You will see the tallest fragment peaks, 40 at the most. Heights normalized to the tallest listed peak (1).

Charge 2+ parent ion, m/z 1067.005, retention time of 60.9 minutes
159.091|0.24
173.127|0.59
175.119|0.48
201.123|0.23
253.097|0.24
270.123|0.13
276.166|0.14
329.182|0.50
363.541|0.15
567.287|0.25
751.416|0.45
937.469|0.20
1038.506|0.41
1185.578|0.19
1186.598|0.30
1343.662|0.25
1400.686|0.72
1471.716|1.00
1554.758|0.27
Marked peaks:
| m/z | ion |
|---|---|
| 175.119 | y1 |
| 276.166 | y2 |
| 567.287 | y4 |
| 751.416 | y6 |
| 937.469 | y8 |
| 1038.506 | y9 |
| 1185.578 | y10 |
| 1343.662 | y12 |
| 1400.686 | y13 |
| 1471.716 | y14 |
| 201.123 | b2 |
| 329.182 | b3 |
| 1554.758 | y15-CH4SO |
| 173.127 | a2 |
| 159.091 | imm W |
Match: SLQWM(ox)AGGTFTGEALQYTR [0.99]
Modified residues: oxidation on M5
Chemical formula: C94H141N25O30S
Matched intensity: 88%
Backbone bonds with an ion: 12 of 18
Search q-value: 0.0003
From protein: Collagen alpha-1(VI) chain (COL6A1, P12109)
Neutral mass: 2131.995 Da

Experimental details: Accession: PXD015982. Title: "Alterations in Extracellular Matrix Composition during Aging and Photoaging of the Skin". Sample: Homo sapiens. Recorded for this sample: material: skin, inner arm (sun-protected). The peptides come from proteins digested with trypsin. Instrument: LTQ Orbitrap Velos.